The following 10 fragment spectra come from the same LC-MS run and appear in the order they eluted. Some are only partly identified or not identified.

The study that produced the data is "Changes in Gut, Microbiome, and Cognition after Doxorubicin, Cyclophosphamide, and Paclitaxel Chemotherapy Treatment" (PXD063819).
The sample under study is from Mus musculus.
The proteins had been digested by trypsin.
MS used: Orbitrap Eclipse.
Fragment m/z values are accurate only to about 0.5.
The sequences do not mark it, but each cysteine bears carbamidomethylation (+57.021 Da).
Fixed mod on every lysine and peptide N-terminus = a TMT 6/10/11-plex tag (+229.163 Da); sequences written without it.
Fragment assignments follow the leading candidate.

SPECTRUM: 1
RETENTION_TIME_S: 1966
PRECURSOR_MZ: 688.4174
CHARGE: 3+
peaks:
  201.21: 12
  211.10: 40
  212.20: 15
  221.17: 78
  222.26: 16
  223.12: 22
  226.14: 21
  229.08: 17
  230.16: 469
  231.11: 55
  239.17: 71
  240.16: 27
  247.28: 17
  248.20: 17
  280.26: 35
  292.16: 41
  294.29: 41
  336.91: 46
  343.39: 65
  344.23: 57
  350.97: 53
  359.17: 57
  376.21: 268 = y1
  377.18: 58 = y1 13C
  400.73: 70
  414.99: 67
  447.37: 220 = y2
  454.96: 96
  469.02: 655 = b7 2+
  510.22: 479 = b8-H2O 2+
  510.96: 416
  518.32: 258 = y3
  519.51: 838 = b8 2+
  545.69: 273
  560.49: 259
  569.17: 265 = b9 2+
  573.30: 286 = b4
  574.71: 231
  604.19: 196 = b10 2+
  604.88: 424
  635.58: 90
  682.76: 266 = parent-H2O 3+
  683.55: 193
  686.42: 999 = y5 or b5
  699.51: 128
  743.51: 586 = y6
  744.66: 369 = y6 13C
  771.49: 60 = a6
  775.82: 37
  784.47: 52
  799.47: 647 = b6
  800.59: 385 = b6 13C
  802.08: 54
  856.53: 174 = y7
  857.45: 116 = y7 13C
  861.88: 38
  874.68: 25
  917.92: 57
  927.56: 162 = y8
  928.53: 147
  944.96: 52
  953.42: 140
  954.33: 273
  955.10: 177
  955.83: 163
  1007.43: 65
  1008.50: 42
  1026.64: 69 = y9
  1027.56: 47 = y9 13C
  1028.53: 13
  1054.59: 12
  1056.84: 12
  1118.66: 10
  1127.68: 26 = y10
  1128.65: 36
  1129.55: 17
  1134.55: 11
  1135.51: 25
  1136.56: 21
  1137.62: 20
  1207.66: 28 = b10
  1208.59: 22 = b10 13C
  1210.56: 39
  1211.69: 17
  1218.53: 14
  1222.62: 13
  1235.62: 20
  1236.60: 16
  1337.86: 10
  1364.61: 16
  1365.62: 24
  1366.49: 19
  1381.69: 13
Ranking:
1. QSGAIIHTVALGPAAAK - 99%

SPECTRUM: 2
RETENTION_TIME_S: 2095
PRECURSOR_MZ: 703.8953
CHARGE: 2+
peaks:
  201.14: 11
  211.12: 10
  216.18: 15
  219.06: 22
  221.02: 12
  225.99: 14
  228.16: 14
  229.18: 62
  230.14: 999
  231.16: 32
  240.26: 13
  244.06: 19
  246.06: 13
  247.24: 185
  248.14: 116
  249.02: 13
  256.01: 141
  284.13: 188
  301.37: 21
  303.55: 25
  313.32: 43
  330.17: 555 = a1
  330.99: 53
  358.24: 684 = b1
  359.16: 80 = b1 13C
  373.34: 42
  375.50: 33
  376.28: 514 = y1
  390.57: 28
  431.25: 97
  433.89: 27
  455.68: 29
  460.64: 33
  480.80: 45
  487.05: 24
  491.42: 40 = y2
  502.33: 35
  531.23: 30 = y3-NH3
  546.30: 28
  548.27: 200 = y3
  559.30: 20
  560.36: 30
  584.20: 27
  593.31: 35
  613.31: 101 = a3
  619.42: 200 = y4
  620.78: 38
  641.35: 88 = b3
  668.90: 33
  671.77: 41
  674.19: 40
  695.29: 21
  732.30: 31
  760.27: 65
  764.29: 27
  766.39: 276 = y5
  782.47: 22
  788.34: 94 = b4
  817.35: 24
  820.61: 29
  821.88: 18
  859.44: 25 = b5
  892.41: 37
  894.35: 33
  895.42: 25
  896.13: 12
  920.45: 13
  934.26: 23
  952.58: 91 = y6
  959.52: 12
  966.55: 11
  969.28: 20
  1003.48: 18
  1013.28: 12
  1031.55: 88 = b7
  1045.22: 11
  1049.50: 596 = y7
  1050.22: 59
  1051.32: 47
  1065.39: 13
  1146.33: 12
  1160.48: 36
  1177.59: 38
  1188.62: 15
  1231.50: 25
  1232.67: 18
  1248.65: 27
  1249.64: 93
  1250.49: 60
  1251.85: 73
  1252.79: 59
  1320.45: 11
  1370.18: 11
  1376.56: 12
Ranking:
1. QPWFAGDK - 99%

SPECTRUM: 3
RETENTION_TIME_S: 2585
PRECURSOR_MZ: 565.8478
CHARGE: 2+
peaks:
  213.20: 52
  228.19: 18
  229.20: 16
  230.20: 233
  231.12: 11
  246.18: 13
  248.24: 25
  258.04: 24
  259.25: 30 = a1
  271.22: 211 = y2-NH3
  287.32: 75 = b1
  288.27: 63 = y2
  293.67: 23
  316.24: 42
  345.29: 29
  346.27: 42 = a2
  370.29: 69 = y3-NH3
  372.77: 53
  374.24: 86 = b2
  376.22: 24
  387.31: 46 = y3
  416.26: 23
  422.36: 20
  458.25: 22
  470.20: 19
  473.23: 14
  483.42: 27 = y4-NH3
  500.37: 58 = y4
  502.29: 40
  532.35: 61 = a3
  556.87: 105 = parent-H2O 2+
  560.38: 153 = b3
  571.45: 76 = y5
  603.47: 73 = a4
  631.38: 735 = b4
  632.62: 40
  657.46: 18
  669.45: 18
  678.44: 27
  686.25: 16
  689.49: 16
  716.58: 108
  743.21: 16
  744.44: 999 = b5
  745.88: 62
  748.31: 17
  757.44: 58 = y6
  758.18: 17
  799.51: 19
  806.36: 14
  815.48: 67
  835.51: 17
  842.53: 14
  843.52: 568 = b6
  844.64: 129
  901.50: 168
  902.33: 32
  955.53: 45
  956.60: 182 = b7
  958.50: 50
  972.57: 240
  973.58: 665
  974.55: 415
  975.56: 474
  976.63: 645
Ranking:
1. GSWALVLR - 99%

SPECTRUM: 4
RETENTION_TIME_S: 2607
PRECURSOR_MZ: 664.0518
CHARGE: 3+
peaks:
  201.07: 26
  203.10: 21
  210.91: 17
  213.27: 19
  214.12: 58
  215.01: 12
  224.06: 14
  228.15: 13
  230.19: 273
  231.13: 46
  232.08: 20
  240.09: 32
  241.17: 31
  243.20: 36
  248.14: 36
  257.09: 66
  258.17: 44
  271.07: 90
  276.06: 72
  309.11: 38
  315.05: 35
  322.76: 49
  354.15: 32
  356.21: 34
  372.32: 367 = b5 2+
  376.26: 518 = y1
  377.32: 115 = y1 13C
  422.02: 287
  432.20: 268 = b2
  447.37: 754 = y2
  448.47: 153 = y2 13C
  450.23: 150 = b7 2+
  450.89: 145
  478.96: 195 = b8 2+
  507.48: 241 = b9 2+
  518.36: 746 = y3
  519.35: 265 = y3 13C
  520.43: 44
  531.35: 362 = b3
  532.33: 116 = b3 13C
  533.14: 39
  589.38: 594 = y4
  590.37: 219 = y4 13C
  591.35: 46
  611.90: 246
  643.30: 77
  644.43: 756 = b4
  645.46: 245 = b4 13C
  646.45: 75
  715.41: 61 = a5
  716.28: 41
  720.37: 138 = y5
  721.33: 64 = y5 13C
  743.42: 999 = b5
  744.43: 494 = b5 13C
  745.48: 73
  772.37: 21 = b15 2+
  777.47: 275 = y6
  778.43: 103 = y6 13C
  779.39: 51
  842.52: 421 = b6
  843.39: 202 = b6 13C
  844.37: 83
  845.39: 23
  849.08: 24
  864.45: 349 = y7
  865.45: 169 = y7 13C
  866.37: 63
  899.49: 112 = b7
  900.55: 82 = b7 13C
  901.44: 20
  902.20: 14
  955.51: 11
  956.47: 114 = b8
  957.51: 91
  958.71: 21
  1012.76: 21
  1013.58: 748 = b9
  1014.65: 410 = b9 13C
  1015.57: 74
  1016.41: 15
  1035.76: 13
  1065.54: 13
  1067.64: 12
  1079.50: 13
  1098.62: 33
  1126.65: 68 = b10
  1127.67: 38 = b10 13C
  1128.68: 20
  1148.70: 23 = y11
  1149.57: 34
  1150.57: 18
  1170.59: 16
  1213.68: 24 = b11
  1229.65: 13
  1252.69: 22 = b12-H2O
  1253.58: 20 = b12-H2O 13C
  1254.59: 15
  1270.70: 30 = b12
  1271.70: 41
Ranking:
1. SDVIVVGGGISGMAAAK - 99%

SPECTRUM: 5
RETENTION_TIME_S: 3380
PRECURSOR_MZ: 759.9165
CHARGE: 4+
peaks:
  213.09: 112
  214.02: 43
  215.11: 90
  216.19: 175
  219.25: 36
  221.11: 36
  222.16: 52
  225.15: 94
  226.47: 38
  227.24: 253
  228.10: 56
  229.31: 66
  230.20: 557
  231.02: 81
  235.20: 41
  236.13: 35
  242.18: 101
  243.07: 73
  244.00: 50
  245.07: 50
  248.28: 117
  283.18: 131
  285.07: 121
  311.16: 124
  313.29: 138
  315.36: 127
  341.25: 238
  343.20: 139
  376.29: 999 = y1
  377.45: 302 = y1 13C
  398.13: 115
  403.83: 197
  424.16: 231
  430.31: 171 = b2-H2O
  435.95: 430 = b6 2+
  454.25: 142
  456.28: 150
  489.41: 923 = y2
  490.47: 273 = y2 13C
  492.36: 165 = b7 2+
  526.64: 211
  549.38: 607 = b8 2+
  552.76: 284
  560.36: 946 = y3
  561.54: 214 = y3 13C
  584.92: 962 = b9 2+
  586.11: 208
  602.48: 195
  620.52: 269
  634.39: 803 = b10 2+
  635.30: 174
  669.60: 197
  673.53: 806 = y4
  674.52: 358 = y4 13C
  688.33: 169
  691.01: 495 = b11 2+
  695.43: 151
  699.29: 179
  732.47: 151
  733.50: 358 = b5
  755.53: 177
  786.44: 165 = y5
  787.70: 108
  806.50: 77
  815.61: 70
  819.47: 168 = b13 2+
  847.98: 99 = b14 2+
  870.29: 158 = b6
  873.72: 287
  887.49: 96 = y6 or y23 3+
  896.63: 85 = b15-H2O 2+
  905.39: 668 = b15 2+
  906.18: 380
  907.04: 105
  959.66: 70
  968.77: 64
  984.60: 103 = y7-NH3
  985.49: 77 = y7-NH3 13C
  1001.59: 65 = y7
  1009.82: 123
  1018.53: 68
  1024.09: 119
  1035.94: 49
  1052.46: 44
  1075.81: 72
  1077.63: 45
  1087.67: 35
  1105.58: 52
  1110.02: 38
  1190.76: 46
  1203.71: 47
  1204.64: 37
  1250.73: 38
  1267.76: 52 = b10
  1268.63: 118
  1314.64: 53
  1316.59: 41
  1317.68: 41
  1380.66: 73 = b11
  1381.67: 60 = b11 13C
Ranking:
1. M[+15.9949]AAVDHINAVLQEGDPENTLLALK - 99%

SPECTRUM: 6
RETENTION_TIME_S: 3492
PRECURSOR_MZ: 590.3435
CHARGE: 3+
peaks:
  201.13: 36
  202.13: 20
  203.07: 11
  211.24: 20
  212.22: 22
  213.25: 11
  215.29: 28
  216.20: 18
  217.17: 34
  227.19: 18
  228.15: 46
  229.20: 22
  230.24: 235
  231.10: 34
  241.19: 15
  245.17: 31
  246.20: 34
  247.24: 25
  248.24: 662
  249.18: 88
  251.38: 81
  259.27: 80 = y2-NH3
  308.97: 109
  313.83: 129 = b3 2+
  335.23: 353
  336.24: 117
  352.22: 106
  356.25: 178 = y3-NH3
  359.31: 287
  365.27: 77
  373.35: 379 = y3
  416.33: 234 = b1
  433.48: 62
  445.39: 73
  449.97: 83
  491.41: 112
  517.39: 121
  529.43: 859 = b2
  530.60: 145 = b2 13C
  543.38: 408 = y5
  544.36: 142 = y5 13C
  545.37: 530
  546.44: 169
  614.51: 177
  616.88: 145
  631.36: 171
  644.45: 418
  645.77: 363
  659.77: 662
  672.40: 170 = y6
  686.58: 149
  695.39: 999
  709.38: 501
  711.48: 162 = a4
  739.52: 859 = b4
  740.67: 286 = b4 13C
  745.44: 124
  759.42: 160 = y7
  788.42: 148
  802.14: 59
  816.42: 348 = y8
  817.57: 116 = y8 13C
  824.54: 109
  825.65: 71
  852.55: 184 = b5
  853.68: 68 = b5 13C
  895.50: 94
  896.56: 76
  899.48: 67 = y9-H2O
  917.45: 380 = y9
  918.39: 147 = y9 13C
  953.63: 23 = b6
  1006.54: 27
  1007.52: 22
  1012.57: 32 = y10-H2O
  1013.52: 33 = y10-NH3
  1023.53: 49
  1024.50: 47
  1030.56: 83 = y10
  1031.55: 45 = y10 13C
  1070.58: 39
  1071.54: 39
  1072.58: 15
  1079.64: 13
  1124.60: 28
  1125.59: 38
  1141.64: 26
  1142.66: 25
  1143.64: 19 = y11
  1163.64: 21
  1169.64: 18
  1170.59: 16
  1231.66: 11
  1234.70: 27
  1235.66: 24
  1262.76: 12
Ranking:
1. WLPLITGSEGLPTR - 99%

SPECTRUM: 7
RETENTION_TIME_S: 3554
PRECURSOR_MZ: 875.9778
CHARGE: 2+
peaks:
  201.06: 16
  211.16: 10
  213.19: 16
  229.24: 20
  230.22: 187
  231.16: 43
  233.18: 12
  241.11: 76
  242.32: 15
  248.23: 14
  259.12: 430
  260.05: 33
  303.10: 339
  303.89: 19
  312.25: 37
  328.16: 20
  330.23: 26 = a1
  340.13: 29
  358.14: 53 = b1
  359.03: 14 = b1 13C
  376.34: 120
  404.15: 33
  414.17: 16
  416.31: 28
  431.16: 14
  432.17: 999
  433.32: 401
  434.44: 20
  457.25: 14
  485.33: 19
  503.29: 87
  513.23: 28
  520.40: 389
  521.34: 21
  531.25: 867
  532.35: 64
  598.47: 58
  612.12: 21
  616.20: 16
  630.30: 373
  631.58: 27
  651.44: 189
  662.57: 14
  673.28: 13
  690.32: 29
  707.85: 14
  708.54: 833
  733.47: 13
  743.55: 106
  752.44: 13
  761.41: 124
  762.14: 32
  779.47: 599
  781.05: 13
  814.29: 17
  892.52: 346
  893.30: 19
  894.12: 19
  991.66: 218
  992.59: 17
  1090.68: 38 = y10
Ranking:
1. QFRPAVYAGEVER - 90%

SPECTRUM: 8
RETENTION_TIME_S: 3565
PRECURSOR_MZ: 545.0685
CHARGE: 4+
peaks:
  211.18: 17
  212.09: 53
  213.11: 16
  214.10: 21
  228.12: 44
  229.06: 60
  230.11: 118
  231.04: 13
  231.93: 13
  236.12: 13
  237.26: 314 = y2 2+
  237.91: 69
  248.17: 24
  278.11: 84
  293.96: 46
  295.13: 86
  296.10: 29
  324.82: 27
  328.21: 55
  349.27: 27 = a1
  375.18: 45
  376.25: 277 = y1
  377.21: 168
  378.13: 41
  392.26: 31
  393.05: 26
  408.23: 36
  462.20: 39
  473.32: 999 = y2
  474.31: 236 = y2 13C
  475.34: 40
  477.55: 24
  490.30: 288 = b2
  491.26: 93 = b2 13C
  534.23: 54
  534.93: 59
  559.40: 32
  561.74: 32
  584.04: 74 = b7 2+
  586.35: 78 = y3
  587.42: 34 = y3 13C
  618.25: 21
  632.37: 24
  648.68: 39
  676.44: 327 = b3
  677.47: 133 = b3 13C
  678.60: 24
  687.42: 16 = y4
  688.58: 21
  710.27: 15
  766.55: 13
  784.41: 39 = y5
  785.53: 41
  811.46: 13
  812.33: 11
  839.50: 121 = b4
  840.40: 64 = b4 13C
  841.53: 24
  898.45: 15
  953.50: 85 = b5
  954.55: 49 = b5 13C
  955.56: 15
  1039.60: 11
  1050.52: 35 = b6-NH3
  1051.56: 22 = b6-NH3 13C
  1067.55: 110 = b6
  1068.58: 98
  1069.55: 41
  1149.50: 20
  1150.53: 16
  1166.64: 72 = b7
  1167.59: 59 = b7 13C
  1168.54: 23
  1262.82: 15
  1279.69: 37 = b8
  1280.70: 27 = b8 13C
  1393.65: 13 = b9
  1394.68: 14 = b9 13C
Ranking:
1. FIWYNNVINPTLPK - 99%

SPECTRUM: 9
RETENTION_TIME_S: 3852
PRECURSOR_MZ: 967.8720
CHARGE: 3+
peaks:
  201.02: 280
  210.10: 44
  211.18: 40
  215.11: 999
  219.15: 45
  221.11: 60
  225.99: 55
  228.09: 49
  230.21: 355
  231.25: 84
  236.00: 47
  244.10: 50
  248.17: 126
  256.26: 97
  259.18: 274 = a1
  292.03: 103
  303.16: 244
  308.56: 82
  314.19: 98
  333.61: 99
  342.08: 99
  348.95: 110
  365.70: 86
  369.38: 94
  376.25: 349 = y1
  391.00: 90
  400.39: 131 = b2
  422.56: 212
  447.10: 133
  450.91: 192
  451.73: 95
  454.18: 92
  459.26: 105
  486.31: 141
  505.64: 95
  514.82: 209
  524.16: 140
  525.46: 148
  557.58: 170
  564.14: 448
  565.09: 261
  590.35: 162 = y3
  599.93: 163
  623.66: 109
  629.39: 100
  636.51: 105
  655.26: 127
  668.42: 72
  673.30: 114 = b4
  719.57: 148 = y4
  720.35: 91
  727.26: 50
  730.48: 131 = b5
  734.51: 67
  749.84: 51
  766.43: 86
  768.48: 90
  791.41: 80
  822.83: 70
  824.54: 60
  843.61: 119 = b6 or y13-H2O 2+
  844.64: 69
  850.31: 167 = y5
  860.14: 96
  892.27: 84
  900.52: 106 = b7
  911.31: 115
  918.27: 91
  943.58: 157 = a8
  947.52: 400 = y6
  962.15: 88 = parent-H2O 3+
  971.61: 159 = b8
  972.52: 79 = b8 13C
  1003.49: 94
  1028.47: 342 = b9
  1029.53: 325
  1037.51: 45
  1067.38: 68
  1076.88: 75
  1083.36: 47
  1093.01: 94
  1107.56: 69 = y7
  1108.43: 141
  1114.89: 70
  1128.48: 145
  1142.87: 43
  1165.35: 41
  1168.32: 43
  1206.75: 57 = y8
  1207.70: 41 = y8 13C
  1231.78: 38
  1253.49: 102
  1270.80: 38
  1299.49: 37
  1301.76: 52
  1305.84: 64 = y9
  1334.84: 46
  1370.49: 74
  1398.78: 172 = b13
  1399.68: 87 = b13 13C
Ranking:
1. GLLCGLGAGVAEAVVVVCPMETIK - 99%

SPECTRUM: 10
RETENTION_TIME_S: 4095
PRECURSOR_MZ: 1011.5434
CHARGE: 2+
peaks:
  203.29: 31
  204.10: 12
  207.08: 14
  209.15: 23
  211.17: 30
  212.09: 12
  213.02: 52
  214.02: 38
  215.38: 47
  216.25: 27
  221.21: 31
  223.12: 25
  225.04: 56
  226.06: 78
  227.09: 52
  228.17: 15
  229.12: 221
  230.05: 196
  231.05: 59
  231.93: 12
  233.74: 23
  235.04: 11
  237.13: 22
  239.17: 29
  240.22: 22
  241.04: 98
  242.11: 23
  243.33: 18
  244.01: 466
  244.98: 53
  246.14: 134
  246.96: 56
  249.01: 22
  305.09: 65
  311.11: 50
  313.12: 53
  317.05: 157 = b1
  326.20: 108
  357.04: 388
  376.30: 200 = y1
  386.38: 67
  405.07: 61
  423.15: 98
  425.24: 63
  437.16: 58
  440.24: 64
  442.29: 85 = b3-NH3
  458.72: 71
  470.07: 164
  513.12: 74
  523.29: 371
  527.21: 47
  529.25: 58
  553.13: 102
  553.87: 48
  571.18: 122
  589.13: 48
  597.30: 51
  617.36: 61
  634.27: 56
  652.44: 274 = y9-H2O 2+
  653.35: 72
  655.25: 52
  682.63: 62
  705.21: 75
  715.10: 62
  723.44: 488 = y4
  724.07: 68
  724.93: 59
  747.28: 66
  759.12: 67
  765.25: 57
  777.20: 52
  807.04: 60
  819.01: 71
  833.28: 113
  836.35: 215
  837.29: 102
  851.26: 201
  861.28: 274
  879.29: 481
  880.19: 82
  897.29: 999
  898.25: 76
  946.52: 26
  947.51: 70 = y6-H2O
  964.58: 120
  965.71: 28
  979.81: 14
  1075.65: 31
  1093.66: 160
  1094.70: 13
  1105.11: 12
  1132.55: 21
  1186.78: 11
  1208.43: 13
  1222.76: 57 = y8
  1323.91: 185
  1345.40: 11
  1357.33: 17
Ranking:
1. SAAEIVQEIESMEK - 55%
2. something else - 45%